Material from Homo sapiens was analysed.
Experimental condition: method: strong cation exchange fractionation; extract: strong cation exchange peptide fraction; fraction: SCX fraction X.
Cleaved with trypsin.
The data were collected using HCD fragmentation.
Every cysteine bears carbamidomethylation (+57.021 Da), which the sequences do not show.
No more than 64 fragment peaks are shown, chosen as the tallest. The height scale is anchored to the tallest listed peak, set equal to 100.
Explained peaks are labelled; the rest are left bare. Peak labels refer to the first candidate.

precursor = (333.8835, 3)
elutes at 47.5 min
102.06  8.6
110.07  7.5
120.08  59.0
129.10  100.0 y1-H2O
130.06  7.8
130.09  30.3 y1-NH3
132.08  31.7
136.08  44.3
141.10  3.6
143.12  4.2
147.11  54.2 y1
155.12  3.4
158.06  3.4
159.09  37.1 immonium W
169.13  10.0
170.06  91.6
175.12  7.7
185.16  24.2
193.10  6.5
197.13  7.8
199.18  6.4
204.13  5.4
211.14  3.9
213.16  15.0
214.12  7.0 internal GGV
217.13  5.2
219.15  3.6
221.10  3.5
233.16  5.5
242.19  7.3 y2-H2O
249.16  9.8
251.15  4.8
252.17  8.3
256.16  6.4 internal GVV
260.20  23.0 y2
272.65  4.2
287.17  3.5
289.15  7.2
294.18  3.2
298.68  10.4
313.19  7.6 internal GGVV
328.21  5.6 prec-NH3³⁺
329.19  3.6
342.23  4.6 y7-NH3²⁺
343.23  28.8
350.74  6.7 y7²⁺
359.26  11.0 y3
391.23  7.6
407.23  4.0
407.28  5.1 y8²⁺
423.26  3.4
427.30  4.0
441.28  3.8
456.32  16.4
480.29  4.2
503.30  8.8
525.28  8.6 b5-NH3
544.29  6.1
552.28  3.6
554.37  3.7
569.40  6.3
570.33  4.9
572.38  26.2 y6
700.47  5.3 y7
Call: WLKGGVVLK
Match probability: 0.99
Alternatives: nothing close
Molecular formula: C49H82N12O10
Calculated mass: 998.6277 Da
Precursor error: +1.0 ppm
Bonds covered: 6 of 8
Measured neutral mass: 998.629 Da
Order not fixed by the main ion series: G4-V6